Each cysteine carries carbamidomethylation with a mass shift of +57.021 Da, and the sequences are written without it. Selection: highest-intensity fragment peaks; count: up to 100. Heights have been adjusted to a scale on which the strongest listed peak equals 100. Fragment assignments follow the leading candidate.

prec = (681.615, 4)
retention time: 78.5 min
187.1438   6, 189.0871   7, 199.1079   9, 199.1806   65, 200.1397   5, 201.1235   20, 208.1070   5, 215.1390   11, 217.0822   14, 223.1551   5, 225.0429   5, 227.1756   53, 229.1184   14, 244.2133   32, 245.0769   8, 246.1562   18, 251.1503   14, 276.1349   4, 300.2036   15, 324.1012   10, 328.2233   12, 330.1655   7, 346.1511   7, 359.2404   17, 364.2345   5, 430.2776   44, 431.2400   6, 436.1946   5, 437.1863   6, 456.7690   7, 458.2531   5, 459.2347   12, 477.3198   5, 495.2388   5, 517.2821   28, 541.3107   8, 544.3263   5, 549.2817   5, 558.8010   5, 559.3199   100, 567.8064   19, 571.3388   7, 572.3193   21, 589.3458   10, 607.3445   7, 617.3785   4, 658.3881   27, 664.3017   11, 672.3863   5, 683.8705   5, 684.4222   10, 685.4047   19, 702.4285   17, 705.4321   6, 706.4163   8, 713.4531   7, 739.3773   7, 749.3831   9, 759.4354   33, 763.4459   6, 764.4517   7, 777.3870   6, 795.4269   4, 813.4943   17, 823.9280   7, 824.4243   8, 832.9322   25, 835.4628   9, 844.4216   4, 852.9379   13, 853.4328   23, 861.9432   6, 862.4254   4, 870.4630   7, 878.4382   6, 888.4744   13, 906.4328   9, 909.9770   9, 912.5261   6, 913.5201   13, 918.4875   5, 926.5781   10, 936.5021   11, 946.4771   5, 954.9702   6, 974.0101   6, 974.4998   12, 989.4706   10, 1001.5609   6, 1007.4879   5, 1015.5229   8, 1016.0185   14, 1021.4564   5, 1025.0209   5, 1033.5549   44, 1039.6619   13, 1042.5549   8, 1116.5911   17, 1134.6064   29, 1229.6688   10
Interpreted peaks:
246.1562 → y2
359.2404 → y3
430.2776 → y4
559.3199 → y5
658.3881 → y6
759.4354 → y7
888.4744 → y8
1001.5609 → y9
1116.5911 → y10
558.8010 → y10++
1229.6688 → y11
683.8705 → y12++
832.9322 → y15++
954.9702 → y17++
589.3458 → b5
702.4285 → b6
861.9432 → b15++
918.4875 → b16++
541.3107 → y5-H2O
870.4630 → y8-H2O
823.9280 → y15-H2O++
824.4243 → y15-NH3++
208.1070 → b2-H2O
346.1511 → b3-NH3
458.2531 → b4-H2O
459.2347 → b4-NH3
571.3388 → b5-H2O
572.3193 → b5-NH3
684.4222 → b6-H2O
685.4047 → b6-NH3
912.5261 → b8-H2O
913.5201 → b8-NH3
456.7690 → b8-H2O++
1042.5549 → b9-NH3
739.3773 → b13-NH3++
795.4269 → b14-H2O++
852.9379 → b15-H2O++
853.4328 → b15-NH3++
909.9770 → b16-NH3++
974.0101 → b17-H2O++
974.4998 → b17-NH3++
1025.0209 → b18-NH3++
201.1235 → internal TV
217.0822 → internal DE-CO
223.1551 → internal HL-CO
229.1184 → internal LD
245.0769 → internal DE
251.1503 → internal HL
330.1655 → internal ETV
364.2345 → internal HLL
436.1946 → internal PSNH
477.3198 → internal HLLL
549.2817 → internal PSNHL
664.3017 → internal PSNHLD
Candidate peptides:
* QPHLLLLDEPSNHLDIETVEALAR - 99%
Mods: none; Molecular formula: C120H195N33O39; Intensity explained: 55%; Backbone bonds with an ion: 15 of 23; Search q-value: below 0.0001; Taxon: Entamoeba histolytica; Order not fixed by the main ion series: Q1-L5, D8-E9, P10-N12, A23-R24
Further peaks fit a co-eluting peptide: IITPTEVAEFIK, 2+, precursor 680.89. Ions: b2 227.1756, b3 328.2233, y5 607.3445, y6 706.4163, y8 936.5021, y9 1033.5549, y10 1134.6064

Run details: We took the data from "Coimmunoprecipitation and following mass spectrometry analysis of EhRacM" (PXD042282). Sample organism: Entamoeba histolytica HM-1:IMSS. Experimental condition: strain: HM-1:IMSS; material: trophozoites; genotype: empty vector (pEhEx-HA mock); treatment: DSP crosslinking; medium: BIS medium; extract: anti-HA co-immunoprecipitation eluate. Protein digestion was performed with trypsin. Instrument of acquisition: Orbitrap Fusion Lumos.